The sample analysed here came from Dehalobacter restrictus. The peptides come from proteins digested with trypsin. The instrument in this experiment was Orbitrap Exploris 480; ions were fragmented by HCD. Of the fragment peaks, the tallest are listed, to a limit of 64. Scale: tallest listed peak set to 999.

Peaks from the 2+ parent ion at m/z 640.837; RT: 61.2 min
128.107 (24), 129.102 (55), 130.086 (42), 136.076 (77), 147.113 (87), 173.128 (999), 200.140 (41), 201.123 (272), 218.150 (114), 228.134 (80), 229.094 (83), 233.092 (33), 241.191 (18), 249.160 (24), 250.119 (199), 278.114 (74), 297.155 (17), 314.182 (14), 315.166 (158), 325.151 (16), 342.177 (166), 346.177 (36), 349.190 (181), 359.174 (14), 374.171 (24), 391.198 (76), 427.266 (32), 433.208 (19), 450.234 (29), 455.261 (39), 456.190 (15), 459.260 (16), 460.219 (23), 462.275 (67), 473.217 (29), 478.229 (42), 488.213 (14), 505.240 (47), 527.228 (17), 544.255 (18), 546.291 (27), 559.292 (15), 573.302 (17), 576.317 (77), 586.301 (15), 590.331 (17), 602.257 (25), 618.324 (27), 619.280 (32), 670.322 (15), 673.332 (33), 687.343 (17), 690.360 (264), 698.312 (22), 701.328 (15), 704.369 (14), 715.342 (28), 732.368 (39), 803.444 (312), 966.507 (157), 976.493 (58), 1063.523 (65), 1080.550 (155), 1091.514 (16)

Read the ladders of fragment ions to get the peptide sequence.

From precursor m/z 640.837 and charge 2+, the neutral mass comes to 1279.659 Da.

y series, read from the C-terminus, beginning at water plus a proton (19.018):
y1 147.113: +128.095 = K
y2 218.150: +71.037 = A
y3 349.190: +131.040 = M
y4 462.275: +113.085 = L/I
y5 576.317: +114.042 = N
y6 690.360: +114.043 = N
y7 803.444: +113.084 = L/I
y8 966.507: +163.063 = Y
y9 1080.550: +114.043 = N
Remaining mass between the last y ion and MH+: 200.12 = perhaps L/I + S, or T + V (order unknown)

b-ion ladder, read starting at the N-terminus, from a single proton (1.007):
b2 201.123: +200.116 = perhaps L/I + S, or T + V (order unknown)
b3 315.166: +114.043 = N
b4 478.229: +163.063 = Y
b? 1063.523: +585.294 = an unread stretch
Taking water and the last b ion from MH+ leaves 199.13 = perhaps A + K (order unknown)

Putting the steps together: <200.116>NYLNNLMAK. This is not a full sequence. I and L are not distinguished.

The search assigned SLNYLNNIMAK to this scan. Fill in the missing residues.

SL weighs 200.116, for the gap of 200.116.
Its calculated mass is 1279.659 Da, and the precursor gives 1279.659.

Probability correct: 99%
Fragment ions: 129.102 -> y1-H2O, 130.086 -> y1-NH3, 136.076 -> imm. Y, 147.113 -> y1, 173.128 -> a2, 200.140 -> y2-H2O, 201.123 -> b2, 218.150 -> y2, 228.134 -> internal-LN, 229.094 -> internal-NN, 250.119 -> internal-NY-CO, 278.114 -> internal-NY, 297.155 -> b3-H2O, 315.166 -> b3, 342.177 -> internal-LNN, 349.190 -> y3, 359.174 -> internal-NIM, 391.198 -> internal-LNY, 450.234 -> a4, 455.261 -> internal-LNNI, 460.219 -> b4-H2O, 462.275 -> y4, 473.217 -> internal-NNIM, 478.229 -> b4, 505.240 -> internal-NYLN, 559.292 -> y5-NH3, 573.302 -> b5-H2O, 576.317 -> y5, 673.332 -> y6-NH3, 687.343 -> b6-H2O, 690.360 -> y6, 803.444 -> y7, 966.507 -> y8, 1063.523 -> b9, 1080.550 -> y9